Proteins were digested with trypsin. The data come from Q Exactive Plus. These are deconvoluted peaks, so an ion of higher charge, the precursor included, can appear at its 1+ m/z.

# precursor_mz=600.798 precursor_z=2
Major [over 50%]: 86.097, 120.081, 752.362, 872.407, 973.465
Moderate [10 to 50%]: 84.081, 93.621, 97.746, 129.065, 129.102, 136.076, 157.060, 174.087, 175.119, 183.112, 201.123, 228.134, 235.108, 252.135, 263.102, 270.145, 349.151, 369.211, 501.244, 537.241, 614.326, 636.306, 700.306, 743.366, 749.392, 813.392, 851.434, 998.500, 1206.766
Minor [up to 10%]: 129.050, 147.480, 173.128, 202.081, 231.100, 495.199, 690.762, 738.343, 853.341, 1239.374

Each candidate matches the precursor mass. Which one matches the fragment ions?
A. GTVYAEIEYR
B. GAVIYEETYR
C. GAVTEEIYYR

C
Matches (b and y ions) = 1 for A, 4 for B and 8 for C.

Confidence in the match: 0.99
Annotation:
- Imm-L/I, 86.10
- b2, 129.07
- Imm-Y, 136.08
- y1, 175.12
- b3, 228.13
- y3, 501.24
- y4, 614.33
- y5, 743.37
- y6, 872.41
- y7, 973.47